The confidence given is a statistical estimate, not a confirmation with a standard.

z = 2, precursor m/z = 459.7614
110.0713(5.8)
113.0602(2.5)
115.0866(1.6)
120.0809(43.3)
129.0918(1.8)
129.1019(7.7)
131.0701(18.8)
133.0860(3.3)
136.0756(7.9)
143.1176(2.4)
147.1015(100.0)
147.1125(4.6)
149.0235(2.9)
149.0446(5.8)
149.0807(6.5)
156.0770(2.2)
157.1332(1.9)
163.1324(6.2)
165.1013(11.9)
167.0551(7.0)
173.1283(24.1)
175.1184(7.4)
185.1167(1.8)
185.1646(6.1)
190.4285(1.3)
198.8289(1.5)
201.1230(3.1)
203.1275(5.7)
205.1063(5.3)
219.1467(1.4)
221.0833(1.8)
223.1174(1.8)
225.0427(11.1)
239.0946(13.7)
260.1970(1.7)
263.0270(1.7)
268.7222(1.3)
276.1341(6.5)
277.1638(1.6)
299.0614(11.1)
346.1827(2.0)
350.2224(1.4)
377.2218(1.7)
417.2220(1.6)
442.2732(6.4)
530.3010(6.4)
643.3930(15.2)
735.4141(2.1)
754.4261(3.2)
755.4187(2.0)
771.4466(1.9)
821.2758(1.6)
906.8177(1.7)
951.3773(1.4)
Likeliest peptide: FQLINQR
P(correct): 95%
Other candidates: none found
Modified residues: none | Formula: C41H67N13O11 | Precursor mass error: -0.1 ppm | Cleavages seen: 5 of 6 | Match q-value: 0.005 | Neutral mass: 917.508 Da
Fragment annotation: 120.0809 -> Imm-F; 643.3930 -> y5; 175.1184 -> y1; 276.1341 -> b2; 530.3010 -> y4; 754.4261 -> y6-17; 771.4466 -> y6; 417.2220 -> y3

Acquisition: The material is from Oryza sativa. Seedlings treated with ethylene, proteins extracted in NP-40 IP buffer, GFP-Trap bead immunoprecipitation, elution in SDS loading buffer; LC-MS/MS on a Q Exactive. Conditions of this sample: material: etiolated seedlings; treatment: ethylene; dose: 10 μL/L; time: 8 h ethylene, 2-day-old seedlings; extract: GFP-Trap immunoprecipitation. Digestion was done with trypsin. What were the spectra measured on? Q Exactive.